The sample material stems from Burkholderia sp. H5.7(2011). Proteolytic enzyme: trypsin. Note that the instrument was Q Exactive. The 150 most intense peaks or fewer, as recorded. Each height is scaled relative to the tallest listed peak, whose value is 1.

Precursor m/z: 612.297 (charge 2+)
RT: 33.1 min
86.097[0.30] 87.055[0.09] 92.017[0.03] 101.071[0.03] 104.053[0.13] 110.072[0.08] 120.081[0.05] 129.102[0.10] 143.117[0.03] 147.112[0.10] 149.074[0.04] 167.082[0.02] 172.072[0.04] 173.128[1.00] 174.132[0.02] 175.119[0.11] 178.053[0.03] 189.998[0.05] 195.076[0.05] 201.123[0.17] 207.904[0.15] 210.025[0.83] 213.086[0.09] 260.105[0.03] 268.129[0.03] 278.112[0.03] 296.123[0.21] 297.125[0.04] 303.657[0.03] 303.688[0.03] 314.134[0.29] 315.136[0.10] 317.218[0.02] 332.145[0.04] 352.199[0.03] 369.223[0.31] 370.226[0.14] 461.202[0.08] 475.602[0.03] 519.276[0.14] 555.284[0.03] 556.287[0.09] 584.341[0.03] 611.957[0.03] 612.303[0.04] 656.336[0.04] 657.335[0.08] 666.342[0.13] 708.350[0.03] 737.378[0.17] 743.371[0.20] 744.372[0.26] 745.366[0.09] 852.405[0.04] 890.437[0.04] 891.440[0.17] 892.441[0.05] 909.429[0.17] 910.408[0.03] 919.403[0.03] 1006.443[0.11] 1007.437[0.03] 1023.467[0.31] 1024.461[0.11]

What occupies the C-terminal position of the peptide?
Lysine (K)

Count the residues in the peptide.
12 amino acid residues.

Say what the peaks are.
- y1 +K, 147.112
- y3 +AV, 317.218
- y5 +SD, 519.276
- y6 +F, 666.342
- y7 +A, 737.378
- y8 +D, 852.405
- y9 +G, 909.429
- y10 +N, 1023.467
- b2 +SI, 201.123
- y1-H2O, 129.102
- y10-NH3, 1006.443
- a2, 173.128
- imm. L/I, 86.097
- imm. N, 87.055
- imm. F, 120.081
- a2 isotope, 174.132
- y10 isotope, 1024.461

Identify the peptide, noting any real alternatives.
* SINGDAFSDAVK (prob. 99%)

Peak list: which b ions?
b2.

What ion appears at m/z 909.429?
m/z 909.429 = y9; the last 9 residues (GDAFSDAVK), charge 1+.